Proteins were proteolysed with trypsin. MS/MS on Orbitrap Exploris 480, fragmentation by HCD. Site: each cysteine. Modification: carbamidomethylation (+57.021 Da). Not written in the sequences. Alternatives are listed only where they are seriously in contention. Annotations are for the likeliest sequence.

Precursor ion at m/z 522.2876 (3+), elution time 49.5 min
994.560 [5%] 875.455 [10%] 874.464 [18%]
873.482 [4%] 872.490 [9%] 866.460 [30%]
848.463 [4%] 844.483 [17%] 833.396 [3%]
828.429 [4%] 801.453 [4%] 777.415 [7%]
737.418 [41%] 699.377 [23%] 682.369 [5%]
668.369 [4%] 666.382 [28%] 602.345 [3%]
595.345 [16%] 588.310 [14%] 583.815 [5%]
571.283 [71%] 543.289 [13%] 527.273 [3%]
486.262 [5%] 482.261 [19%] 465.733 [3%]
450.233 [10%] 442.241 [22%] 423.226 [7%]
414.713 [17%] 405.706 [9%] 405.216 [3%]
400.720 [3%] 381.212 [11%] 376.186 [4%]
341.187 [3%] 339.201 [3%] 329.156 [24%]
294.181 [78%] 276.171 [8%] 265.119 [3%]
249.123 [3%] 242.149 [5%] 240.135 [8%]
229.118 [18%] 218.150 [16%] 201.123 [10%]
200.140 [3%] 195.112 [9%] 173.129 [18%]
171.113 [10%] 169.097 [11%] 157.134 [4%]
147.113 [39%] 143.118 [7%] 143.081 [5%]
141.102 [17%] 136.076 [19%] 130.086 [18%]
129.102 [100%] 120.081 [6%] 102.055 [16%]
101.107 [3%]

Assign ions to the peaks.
{"101.107": "immonium K", "102.055": "immonium E", "129.102": "y1-H2O+", "130.086": "y1-NH3+", "136.076": "immonium Y", "143.081": "int AA", "147.113": "y1+", "200.140": "y2-H2O+", "201.123": "y2-NH3+", "218.150": "y2+", "229.118": "int DL", "265.119": "int TY", "329.156": "b3+", "341.187": "b6-H2O++", "381.212": "y3+", "405.706": "b7-H2O++", "414.713": "b7++", "442.241": "b4+", "450.233": "b8++", "482.261": "y4+", "543.289": "a5+", "571.283": "b5+", "583.815": "b11-H2O++", "595.345": "y5+", "666.382": "y6+", "699.377": "b6+", "737.418": "y7+", "828.429": "b7+", "866.460": "y8+", "994.560": "y9+"}

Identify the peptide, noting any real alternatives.
RGDLEKEAALTYAK
Match probability: 0.90